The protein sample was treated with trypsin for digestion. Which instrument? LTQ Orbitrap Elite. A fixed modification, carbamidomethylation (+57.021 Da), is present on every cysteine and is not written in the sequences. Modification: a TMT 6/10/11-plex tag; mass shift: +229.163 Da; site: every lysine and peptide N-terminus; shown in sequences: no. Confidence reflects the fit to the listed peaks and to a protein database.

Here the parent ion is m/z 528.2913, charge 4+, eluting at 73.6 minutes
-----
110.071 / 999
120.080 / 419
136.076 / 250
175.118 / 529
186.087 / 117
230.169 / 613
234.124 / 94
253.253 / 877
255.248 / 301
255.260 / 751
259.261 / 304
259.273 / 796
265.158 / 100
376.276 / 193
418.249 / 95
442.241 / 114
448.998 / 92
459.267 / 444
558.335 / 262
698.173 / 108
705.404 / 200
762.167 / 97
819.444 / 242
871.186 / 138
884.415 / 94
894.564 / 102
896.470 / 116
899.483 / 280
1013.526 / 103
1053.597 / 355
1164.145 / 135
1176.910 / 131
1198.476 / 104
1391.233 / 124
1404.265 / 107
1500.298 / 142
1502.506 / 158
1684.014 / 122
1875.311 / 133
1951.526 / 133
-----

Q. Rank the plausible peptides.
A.
#1 TSYKDHTNFVNAVR - secure, 99%

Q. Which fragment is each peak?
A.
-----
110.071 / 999 [immonium H]
120.080 / 419 [immonium F]
136.076 / 250 [immonium Y]
175.118 / 529 [y1]
186.087 / 117 [?]
230.169 / 613 [intact tag]
234.124 / 94 [?]
253.253 / 877 [?]
255.248 / 301 [?]
255.260 / 751 [?]
259.261 / 304 [?]
259.273 / 796 [?]
265.158 / 100 [?]
376.276 / 193 [?]
418.249 / 95 [b2]
442.241 / 114 [y4-NH3]
448.998 / 92 [?]
459.267 / 444 [y4]
558.335 / 262 [y5]
698.173 / 108 [?]
705.404 / 200 [y6]
762.167 / 97 [?]
819.444 / 242 [y7]
871.186 / 138 [?]
884.415 / 94 [?]
894.564 / 102 [?]
896.470 / 116 [?]
899.483 / 280 [?]
1013.526 / 103 [?]
1053.597 / 355 [b5]
1164.145 / 135 [?]
1176.910 / 131 [?]
1198.476 / 104 [?]
1391.233 / 124 [?]
1404.265 / 107 [?]
1500.298 / 142 [?]
1502.506 / 158 [?]
1684.014 / 122 [?]
1875.311 / 133 [?]
1951.526 / 133 [?]
-----

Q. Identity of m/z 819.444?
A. m/z 819.444 is labelled y7, which refers to the last 7 residues (NFVNAVR), charge 1+.

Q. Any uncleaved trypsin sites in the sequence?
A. The sequence shows 1: after K4.